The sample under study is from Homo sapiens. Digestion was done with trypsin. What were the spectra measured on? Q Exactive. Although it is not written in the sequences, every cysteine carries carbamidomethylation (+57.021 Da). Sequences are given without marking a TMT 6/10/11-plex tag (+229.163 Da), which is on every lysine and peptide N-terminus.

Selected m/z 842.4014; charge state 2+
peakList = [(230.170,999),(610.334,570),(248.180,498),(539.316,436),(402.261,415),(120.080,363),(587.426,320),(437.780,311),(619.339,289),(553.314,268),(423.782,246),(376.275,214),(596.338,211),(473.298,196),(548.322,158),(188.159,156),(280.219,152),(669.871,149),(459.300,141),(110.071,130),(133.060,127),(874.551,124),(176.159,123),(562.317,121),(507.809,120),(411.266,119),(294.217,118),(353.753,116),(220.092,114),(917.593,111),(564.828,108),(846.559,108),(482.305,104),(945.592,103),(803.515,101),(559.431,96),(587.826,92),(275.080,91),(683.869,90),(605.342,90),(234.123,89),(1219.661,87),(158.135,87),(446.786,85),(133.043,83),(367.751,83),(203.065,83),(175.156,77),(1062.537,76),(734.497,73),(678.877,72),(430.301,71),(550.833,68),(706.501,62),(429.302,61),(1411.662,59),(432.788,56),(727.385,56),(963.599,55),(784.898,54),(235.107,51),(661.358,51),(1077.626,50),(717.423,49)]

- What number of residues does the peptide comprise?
  It has 10 residues.

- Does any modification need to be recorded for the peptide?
  Yes, specifically phosphorylation on S3.

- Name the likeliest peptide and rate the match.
  KFS(ph)AACNFSN
Conf.: confident, 99%

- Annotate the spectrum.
  120.080,immonium F
133.043,immonium C(cam)
133.060,y(1)
203.065,y(2)-NH3
220.092,y(2)
230.170,whole tag
473.298,b(5)-H3PO4(2+)
553.314,b(6)-H3PO4(2+)
559.431,a(1)
587.426,b(1)
610.334,b(7)-H3PO4(2+)
683.869,b(8)-H3PO4(2+)
706.501,a(2)
727.385,b(9)-H3PO4(2+)
734.497,b(2)
803.515,b(3)-H3PO4
874.551,b(4)-H3PO4
945.592,b(5)-H3PO4
1219.661,b(7)-H3PO4

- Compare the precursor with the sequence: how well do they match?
  We calculate m/z 842.4019, so the error is -0.6 ppm.

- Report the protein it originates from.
  Endonuclease/exonuclease/phosphatase family domain-containing protein 1 (EEPD1, Q7L9B9), residues 23 to 32.